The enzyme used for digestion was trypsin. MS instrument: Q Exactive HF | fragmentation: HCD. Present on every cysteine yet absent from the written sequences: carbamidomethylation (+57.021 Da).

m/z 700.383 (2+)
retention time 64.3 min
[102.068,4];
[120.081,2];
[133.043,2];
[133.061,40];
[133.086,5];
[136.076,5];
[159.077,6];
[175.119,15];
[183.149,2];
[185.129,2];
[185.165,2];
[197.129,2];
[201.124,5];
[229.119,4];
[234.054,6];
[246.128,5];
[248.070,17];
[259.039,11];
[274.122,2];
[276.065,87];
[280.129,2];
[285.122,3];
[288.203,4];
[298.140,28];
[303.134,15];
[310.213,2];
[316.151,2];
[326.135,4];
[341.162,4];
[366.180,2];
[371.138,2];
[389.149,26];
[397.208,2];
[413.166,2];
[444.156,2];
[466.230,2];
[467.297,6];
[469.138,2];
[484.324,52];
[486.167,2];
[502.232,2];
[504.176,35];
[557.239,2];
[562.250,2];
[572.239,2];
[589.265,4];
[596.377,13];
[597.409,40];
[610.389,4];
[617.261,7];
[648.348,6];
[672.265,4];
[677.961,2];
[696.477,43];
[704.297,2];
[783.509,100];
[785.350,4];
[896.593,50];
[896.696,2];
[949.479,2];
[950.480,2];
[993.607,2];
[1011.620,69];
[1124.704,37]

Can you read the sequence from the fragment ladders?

Given a precursor m/z of 700.383 and a charge of 2+, the neutral mass equals 1398.751 Da.

y series (read from the C-terminus; start 19.018, water plus a proton):
y1 175.119: +156.101 = R
y2 288.203: +113.084 = L/I
y4 484.324: +196.121 = maybe P + V; order not shown
y5 597.409: +113.085 = L/I
y6 696.477: +99.068 = V
y7 783.509: +87.032 = S
y8 896.593: +113.084 = L/I
y9 1011.620: +115.027 = D
y10 1124.704: +113.084 = L/I
Delta (MH+ - last y): 275.05 = maybe C(+57.02) + D; order not shown

Reading the b ions from the N-terminus, with a proton (1.007) as the start:
b2 276.065: +275.058 = maybe C(+57.02) + D; order not shown
b3 389.149: +113.084 = L/I
b4 504.176: +115.027 = D
b5 617.261: +113.085 = L/I
b6 704.297: +87.036 = S

So far the sequence reads <gap 275.058>LDLSVL<gap 196.121>LR, with masses in place of the unread parts. L = Leu or Ile.

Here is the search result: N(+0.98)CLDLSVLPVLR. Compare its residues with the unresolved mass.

275.058 = N(+0.98)C(+57.02) (calculated 275.058)
196.121 = PV (calculated 196.121)
Calculated mass 1398.754 Da; observed 1398.751 Da.

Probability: 0.99
Ion assignments: 783.509 y7, 276.065 b2, 1011.620 y9, 484.324 y4, 896.593 y8, 696.477 y6, 597.409 y5, 1124.704 y10, 504.176 b4, 298.140 DLS-H2O internal, 389.149 b3, 248.070 a2, 175.119 y1, 259.039 b2-NH3, 617.261 b5, 467.297 y4-NH3, 246.128 CL-CO internal, 201.124 LS internal, 589.265 a5, 229.119 LD internal, 785.350 b7-H2O, 288.203 y2, 274.122 CL internal, 486.167 b4-H2O, 310.213 VLP internal, 704.297 b6, 133.043 imm C(cam), 316.151 DLS internal, 197.129 PV internal, 993.607 y9-H2O, 371.138 b3-H2O, 502.232 CLDL internal